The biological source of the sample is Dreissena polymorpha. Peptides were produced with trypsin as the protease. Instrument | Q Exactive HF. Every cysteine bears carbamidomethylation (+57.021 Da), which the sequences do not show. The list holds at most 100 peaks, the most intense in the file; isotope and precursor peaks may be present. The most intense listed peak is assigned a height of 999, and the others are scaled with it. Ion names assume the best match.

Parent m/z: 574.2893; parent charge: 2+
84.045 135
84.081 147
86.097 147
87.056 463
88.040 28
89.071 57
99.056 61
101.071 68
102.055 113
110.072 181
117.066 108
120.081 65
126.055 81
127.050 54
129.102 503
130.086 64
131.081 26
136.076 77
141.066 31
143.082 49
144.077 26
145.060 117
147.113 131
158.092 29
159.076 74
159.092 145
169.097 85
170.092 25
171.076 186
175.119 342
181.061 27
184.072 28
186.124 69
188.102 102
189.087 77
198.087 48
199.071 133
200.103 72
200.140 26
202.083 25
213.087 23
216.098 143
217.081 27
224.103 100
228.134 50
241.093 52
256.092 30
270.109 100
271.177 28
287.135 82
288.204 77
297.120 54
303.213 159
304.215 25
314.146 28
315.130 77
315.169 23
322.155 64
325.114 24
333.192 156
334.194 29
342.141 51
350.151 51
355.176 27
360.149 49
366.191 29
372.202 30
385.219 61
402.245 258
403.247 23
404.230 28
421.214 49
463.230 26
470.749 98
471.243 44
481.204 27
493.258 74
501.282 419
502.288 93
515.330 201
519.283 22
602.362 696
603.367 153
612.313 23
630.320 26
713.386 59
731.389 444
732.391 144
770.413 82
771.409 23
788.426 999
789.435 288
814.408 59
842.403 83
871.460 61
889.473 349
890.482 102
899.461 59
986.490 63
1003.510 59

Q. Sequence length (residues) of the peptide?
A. The peptide is 11 residues long.

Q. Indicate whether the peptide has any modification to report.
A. The answer is no.

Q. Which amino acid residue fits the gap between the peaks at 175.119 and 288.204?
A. gap=113.085; residue=leucine or isoleucine (L/I); residue mass=113.084

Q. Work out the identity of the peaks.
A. y1 (175.119), y2 (288.204), y3 (402.245), y4 (515.330), y5 (602.362), y7 (788.426), y8 (889.473), y9 (1003.510), b2 (145.060), b4 (360.149), y1-NH3 (158.092), y2-NH3 (271.177), y3-NH3 (385.219), y6-H2O (713.386), y7-H2O (770.413), y8-H2O (871.460), y9-NH3 (986.490), y9-H2O^2 (493.258), b2-H2O (127.050), b3-H2O (241.093), b4-H2O (342.141), a2 (117.066), int. SIN (315.169), E-H2O immonium (84.045), L/I immonium (86.097), N immonium (87.056), E immonium (102.055), y3 isotope (403.247), y5 isotope (603.367), y7-H2O isotope (771.409), y7 isotope (789.435), y8 isotope (890.482)

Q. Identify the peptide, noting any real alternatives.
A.
- GSNTGESINIR (confident)

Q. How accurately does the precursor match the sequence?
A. +1.0 ppm, based on a calculated m/z of 574.2887.

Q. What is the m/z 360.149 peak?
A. m/z 360.149, ion b4, the first 4 residues (GSNT), charge 1+.